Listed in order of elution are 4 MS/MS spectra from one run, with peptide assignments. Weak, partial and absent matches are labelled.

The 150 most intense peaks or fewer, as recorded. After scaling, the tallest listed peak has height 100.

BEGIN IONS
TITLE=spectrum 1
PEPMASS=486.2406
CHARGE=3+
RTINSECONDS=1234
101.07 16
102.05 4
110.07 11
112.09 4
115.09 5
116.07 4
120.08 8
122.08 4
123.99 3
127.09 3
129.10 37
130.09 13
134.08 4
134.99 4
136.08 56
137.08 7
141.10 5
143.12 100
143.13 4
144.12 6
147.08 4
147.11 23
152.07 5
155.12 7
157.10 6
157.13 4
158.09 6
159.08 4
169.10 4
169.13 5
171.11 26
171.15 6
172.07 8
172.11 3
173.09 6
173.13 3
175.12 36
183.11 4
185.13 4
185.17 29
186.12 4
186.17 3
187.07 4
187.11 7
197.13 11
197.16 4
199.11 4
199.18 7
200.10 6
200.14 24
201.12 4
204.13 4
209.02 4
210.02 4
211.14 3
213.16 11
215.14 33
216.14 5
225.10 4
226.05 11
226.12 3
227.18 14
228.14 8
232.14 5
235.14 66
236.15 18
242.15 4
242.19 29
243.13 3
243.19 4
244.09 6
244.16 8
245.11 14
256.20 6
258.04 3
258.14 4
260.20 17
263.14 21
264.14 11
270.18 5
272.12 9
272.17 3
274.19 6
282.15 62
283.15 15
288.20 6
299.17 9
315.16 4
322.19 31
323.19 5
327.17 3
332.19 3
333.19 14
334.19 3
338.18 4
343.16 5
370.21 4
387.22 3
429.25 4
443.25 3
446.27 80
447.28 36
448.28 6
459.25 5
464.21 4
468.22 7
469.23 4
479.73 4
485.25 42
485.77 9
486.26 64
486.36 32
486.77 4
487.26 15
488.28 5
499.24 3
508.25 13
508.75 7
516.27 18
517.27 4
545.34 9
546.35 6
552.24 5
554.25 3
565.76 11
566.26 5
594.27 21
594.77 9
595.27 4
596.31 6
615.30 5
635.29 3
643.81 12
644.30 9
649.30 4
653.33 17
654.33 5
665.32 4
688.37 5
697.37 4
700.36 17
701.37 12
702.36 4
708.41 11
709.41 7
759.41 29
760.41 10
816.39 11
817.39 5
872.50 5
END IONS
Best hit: AVVGDAQYHH(cam)FR
Conf.: toss-up
Other contenders: AVVGDAQYH(cam)HFR - long shot
Too few site-determining ions to place the modification firmly.
Observed mass: 1455.700 Da
Labelled peaks for the first candidate:
175.12: y1
322.19: y2
516.27: y3
653.33: y4
327.17: y4^2
816.39: y5
508.25: y7^2
565.76: y8^2
594.27: y9^2
643.81: y10^2
171.11: b2
270.18: b3
158.09: y1-NH3
464.21: y6-NH3^2
635.29: y10-NH3^2
143.12: a2
242.19: a3
272.12: internal VGD
343.16: internal VGDA
101.07: imm. Q
110.07: imm. H
112.09: imm. R-NH3
120.08: imm. F
136.08: imm. Y
137.08: imm. Y M+1
144.12: a2 M+1
243.19: a3 M+1
323.19: y2 M+1
508.75: y7^2 M+1
517.27: y3 M+1
566.26: y8^2 M+1
594.77: y9^2 M+1
654.33: y4 M+1
817.39: y5 M+1

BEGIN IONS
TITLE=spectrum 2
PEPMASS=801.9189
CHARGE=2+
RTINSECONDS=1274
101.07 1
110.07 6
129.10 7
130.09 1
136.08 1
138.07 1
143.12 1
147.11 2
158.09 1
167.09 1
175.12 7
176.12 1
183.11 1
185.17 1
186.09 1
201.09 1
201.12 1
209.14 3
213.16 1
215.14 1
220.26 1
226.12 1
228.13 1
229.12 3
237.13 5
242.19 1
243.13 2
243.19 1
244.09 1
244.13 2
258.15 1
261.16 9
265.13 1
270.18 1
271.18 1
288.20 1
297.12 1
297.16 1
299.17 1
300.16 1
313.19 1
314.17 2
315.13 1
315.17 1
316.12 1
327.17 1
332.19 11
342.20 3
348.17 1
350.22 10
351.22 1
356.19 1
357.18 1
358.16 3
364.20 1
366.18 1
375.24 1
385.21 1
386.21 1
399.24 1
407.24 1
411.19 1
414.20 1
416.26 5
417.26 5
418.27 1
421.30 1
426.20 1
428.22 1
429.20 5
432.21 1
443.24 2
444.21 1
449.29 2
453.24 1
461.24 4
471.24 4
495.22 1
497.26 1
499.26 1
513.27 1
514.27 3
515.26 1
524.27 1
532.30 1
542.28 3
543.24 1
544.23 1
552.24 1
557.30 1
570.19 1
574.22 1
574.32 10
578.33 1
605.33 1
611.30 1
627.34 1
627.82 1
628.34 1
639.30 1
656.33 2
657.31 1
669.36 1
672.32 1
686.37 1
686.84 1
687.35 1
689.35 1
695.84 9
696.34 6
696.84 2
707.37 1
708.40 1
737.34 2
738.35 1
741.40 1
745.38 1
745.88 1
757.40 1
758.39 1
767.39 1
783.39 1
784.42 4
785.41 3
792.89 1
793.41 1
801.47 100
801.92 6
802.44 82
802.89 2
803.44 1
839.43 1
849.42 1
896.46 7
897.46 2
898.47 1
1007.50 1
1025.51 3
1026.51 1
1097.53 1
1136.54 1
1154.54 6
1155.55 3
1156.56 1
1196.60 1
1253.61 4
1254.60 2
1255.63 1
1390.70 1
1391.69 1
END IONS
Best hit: LVHVEEPH(cam)TETVR
Conf.: likely
Other contenders: none
Observed mass: 1601.823 Da
Labelled peaks:
175.12: y1
375.24: y3
605.33: y5
896.46: y7
1025.51: y8
1154.54: y9
1253.61: y10
695.84: y11^2
745.38: y12^2
213.16: b2
350.22: b3
449.29: b4
578.33: b5
707.37: b6
158.09: y1-NH3
1007.50: y8-H2O
1136.54: y9-H2O
686.84: y11-H2O^2
656.33: b11-H2O^2
185.17: a2
421.30: a4
793.41: prec-NH3^2
801.92: prec^2
348.17: internal HVE-H2O
358.16: internal VEE
366.18: internal HVE
495.22: internal HVEE
110.07: imm. H
176.12: y1 M+1
351.22: b3 M+1
696.34: y11^2 M+1
696.84: y11^2 M+2
745.88: y12^2 M+1
897.46: y7 M+1
898.47: y7 M+2
1026.51: y8 M+1
1155.55: y9 M+1
1156.56: y9 M+2

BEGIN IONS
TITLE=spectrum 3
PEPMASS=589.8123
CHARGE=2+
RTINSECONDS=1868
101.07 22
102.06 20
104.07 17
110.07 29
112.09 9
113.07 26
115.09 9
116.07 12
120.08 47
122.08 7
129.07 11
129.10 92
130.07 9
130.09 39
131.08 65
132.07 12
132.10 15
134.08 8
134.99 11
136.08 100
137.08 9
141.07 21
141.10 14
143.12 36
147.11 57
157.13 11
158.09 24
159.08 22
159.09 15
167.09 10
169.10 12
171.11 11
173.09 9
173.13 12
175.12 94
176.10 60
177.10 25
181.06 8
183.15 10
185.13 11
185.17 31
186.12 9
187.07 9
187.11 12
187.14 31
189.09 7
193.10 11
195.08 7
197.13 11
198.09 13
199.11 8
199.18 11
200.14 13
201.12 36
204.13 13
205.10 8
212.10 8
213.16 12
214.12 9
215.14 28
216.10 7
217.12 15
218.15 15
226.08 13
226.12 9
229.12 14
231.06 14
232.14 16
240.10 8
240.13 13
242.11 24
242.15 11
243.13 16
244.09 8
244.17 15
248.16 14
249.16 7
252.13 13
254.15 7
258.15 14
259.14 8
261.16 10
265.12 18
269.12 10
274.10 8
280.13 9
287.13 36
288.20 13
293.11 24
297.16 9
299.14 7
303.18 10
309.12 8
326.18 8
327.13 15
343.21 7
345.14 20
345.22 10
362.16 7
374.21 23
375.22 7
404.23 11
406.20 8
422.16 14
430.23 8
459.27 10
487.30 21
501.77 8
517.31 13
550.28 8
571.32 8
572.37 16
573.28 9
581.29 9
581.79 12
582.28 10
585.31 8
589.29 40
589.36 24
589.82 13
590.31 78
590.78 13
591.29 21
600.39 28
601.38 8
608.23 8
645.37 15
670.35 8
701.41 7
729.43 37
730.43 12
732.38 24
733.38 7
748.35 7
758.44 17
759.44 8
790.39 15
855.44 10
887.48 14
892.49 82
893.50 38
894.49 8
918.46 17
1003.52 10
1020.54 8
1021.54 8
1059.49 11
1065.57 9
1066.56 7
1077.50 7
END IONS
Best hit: (cam)-TQYELIAQR
Conf.: very likely
Other contenders: none
Observed mass: 1177.610 Da
Labelled peaks:
175.12: y1
303.18: y2
374.21: y3
487.30: y4
600.39: y5
729.43: y6
892.49: y7
1020.54: y8
159.08: b1
287.13: b2
158.09: y1-NH3
1003.52: y8-NH3
501.77: y8-H2O^2
269.12: b2-H2O
131.08: a1
259.14: a2
406.20: internal YEL
101.07: imm. Q
102.06: imm. E
112.09: imm. R-NH3
136.08: imm. Y
137.08: imm. Y M+1
375.22: y3 M+1
601.38: y5 M+1
730.43: y6 M+1
893.50: y7 M+1
1021.54: y8 M+1

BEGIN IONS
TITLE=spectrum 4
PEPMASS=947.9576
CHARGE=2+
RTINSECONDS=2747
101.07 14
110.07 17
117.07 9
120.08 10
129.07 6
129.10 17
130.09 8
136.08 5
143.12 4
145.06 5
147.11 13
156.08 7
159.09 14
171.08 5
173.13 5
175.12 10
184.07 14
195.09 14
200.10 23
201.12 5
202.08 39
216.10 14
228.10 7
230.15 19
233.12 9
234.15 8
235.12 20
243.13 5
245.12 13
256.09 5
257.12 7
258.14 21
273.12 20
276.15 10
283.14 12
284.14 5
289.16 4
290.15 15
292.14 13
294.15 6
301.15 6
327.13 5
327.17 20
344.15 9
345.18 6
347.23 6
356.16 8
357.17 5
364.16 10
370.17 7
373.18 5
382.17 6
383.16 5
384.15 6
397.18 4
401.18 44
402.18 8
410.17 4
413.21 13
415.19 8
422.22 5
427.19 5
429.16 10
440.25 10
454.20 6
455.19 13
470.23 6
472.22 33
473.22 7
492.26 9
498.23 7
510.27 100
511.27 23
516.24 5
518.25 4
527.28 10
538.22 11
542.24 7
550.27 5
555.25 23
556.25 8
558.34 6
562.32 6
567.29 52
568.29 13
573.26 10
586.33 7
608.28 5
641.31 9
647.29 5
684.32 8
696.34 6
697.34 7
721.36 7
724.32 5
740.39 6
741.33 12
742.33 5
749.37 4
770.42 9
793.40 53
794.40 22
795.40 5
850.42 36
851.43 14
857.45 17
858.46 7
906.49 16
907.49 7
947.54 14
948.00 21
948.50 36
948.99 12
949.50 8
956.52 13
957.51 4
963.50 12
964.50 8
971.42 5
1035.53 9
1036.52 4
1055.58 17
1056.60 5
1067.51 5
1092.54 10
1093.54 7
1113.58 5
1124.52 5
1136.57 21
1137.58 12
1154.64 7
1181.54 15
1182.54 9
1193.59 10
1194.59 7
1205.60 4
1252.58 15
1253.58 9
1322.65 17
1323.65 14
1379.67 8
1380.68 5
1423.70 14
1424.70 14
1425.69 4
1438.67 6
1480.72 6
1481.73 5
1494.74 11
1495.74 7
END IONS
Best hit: (cam)-SGAQATWTELPWPHEK
Conf.: likely
Other contenders: none
Observed mass: 1893.901 Da
Labelled peaks:
147.11: y1
413.21: y3
510.27: y4
696.34: y5
793.40: y6
906.49: y7
1035.53: y8
1136.57: y9
1322.65: y10
1423.70: y11
1494.74: y12
145.06: b1
202.08: b2
273.12: b3
401.18: b4
472.22: b5
573.26: b6
129.10: y1-H2O
130.09: y1-NH3
258.14: y2-H2O
492.26: y4-H2O
184.07: b2-H2O
383.16: b4-H2O
454.20: b5-H2O
455.19: b5-NH3
555.25: b6-H2O
741.33: b7-H2O
971.42: b9-H2O
117.07: a1
245.12: a3
373.18: a4
129.07: internal GA
200.10: internal AQ
235.12: internal PH
243.13: internal EL
257.12: internal GAQ
283.14: internal QAT-H2O
284.14: internal PW
301.15: internal QAT
364.16: internal PHE
647.29: internal PWPHE
101.07: imm. Q
110.07: imm. H
159.09: imm. W
402.18: b4 M+1
473.22: b5 M+1
511.27: y4 M+1
742.33: b7-H2O M+1
794.40: y6 M+1
907.49: y7 M+1
1036.52: y8 M+1
1137.58: y9 M+1
1323.65: y10 M+1
1424.70: y11 M+1
1495.74: y12 M+1

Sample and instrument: enzyme=trypsin. Measured on Q Exactive HF-X.